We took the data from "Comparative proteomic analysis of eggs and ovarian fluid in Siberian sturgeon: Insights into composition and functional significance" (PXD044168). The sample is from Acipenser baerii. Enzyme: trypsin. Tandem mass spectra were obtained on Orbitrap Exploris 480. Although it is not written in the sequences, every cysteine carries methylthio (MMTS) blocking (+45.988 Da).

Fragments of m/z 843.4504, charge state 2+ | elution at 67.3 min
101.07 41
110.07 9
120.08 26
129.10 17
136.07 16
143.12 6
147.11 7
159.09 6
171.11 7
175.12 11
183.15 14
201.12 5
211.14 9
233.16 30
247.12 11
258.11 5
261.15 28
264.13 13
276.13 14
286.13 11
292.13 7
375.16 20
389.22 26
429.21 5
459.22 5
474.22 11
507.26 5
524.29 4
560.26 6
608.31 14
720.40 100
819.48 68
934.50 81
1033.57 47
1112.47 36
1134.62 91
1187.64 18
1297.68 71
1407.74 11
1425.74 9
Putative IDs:
1) LFQYTVDVPVTTFR | 99%
Modifications: none; Elemental formula: C80H120N18O22; Theoretical neutral mass: 1684.8825 Da; Precursor error: +2.2 ppm; Matched intensity: 73%; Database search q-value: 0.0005; Neutral mass: 1684.886 Da
Explained peaks:
175.12 y1 +R
524.29 y4 +TTF
720.40 y6 +PV
819.48 y7 +V
934.50 y8 +D
1033.57 y9 +V
1134.62 y10 +T
1297.68 y11 +Y
1425.74 y12 +Q
389.22 b3 +LFQ
507.26 y4-17
1407.74 y12-18
233.16 a2
201.12 internal TV
264.13 internal QY-28
276.13 internal FQ
292.13 internal QY
101.07 imm(Q)
120.08 imm(F)
136.07 imm(Y)